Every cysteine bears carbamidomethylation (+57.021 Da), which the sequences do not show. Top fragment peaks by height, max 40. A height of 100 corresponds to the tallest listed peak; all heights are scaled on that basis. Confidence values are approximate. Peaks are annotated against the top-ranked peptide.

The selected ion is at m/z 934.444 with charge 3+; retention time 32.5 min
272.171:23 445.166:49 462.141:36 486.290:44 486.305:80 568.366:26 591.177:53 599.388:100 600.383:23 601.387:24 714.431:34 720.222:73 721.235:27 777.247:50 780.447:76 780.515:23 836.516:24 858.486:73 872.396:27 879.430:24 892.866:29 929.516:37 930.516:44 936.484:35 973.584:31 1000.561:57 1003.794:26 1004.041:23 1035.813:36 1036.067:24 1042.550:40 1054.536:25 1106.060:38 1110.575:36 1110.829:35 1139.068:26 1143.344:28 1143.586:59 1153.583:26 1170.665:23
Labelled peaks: y2 (272.171); b3 (462.141); y4 (486.305); b4 (591.177); y5 (599.388); b5 (720.222); b6 (777.247); y7 (858.486); y8 (929.516); y8 iso1 (930.516); y9 (1000.561); y19-18^2 (1004.041); y21^2 (1106.060); y11 (1170.665)
Match: DCWEEGPQLDNSISGLAACVLTLPR - probable
PTMs: only the fixed ones | Chemical formula: C119H189N33O41S2 | Calculated mass: 2800.3160 Da | Bond coverage: 11 of 24 | Protein's organism: Homo sapiens | Order not fixed by the main ion series: D1-W3, P7-S14, G15-L16, C19-V20, T22-L23, P24-R25

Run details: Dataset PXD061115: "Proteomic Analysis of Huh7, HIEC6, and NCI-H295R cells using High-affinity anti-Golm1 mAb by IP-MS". Organism(s): Homo sapiens. The sample: strain: NCI-H295R; treatment: control IgG pull-down; extract: immunoprecipitation. The peptides come from proteins digested with trypsin. Acquired on Bruker Daltonics timsTOF series.